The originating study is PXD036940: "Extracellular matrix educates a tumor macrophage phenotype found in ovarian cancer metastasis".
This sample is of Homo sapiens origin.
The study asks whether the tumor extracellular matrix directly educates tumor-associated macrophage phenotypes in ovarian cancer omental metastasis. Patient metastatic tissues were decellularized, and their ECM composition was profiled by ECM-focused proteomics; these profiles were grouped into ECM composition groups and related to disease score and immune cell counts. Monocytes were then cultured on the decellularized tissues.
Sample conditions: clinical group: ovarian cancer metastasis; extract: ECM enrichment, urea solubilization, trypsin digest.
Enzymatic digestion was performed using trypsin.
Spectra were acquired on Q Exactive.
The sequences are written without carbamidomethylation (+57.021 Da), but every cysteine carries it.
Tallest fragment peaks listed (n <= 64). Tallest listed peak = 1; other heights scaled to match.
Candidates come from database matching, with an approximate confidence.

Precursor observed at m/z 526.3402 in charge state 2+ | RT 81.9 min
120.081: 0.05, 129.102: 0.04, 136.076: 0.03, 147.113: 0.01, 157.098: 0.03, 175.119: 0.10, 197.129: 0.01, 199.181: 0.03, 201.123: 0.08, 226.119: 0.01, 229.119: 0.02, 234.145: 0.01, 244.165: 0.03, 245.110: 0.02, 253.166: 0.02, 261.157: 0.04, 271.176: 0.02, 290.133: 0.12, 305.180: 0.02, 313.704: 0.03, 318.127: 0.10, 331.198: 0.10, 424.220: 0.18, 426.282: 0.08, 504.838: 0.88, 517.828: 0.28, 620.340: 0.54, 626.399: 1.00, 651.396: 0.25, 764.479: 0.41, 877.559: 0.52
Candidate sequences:
- [Carbamyl]-LLRPQILR: 80%
- something else: 20%
Explained peaks: 129.10 (a1+), 157.10 (b1+), 175.12 (y1+), 226.12 (int. PQ), 253.17 (b4-H2O++), 271.18 (y2-NH3+), 313.70 (y5++), 426.28 (b3+), 517.83 (precursor-NH3++), 626.40 (y5+), 651.40 (b5+), 764.48 (b6+), 877.56 (b7+)